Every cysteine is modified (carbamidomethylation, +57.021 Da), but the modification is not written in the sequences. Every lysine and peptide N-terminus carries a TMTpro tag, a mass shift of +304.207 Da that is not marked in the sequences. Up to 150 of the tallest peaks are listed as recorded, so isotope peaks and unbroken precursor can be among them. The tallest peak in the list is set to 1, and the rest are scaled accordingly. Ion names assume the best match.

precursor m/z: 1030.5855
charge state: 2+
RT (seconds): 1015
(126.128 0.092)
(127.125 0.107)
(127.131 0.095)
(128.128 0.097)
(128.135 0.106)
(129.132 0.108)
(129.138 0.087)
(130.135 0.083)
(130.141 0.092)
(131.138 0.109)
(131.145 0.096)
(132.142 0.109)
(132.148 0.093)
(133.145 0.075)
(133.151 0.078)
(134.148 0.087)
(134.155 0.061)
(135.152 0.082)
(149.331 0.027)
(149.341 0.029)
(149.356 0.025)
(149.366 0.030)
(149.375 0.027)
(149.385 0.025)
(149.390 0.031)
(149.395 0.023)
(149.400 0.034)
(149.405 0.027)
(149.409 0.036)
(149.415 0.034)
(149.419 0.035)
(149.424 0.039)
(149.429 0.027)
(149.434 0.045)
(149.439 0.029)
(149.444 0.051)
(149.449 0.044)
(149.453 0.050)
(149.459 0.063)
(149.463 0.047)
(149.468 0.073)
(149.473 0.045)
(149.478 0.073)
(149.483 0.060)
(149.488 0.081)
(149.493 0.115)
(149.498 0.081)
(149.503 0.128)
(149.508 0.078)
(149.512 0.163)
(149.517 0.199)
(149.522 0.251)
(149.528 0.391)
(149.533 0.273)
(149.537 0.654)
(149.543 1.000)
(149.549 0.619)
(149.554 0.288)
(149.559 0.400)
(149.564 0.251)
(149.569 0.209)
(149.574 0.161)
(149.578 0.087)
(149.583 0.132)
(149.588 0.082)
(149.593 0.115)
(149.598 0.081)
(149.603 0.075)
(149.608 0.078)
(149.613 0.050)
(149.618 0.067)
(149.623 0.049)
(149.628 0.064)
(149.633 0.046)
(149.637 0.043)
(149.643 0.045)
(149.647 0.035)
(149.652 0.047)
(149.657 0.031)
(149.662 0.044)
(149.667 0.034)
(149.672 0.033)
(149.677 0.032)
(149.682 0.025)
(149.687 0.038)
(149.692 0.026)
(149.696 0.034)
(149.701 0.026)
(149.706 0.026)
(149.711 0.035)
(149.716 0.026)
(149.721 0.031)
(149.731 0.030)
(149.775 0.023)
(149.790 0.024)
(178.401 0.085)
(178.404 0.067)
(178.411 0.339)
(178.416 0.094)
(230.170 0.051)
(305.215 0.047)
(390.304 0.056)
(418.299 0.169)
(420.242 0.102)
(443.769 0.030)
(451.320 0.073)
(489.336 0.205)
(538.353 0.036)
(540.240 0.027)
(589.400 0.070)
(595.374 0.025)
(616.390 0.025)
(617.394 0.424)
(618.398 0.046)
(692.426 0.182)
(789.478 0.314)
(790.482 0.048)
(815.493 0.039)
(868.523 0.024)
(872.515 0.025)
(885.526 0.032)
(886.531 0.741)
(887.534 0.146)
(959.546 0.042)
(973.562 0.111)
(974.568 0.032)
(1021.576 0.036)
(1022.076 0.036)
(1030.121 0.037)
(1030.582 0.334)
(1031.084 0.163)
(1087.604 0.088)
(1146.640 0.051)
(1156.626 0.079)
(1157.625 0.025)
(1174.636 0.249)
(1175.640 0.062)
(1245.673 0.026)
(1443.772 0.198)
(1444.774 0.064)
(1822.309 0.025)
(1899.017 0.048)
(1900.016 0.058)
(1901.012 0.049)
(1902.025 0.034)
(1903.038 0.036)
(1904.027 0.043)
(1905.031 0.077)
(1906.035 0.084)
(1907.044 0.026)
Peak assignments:
126.128,reporter ion
127.125,reporter ion
127.131,reporter ion
128.128,reporter ion
128.135,reporter ion
129.132,reporter ion
129.138,reporter ion
130.135,reporter ion
130.141,reporter ion
131.138,reporter ion
131.145,reporter ion
132.142,reporter ion
132.148,reporter ion
133.145,reporter ion
133.151,reporter ion
134.148,reporter ion
134.155,reporter ion
135.152,reporter ion
305.215,tag ion
390.304,a1
418.299,b1
451.320,y1
489.336,b2
538.353,y2
589.400,a3
595.374,y3
617.394,b3
618.398,b3 isotope
692.426,y4
789.478,y5
790.482,y5 isotope
815.493,b5
868.523,y6-H2O
872.515,b6
886.531,y6
887.534,y6 isotope
959.546,b7
973.562,y7
974.568,y7 isotope
1021.576,p-H2O++
1022.076,p-H2O++ isotope
1030.582,p++
1031.084,p++ isotope
1087.604,b8
1146.640,a9
1156.626,b9-H2O
1157.625,b9-H2O isotope
1174.636,b9
1175.640,b9 isotope
1245.673,y10
1443.772,y12
1444.774,y12 isotope
Proposed sequence: LAQPTGSQSPPPGSK, probability 0.99
Mods: only the fixed ones | Calculated mass: 2059.1559 Da | Mass error: +0.3 ppm | Share of listed intensity explained: 39% | Bond coverage: 13 of 14 | From protein: FAST kinase domain-containing protein 4 (TBRG4, Q969Z0) | Precursor neutral mass: 2059.156 Da | Peptide ends: one end was not made by the enzyme | Order not fixed by the main ion series: P4-T5

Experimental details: Organism(s): Homo sapiens. Recorded for this sample: strain: HCT116; material: cell lysate; extract: soluble fraction after 48-58 °C heat gradient; multiplexed treatments: water control, O-acetyl-ADP-ribose, ADP-ribose, nicotinamide, NAD, AMP (1 mM each). The proteins had been digested by trypsin. Spectra from Orbitrap Fusion Lumos, fragmentation method HCD.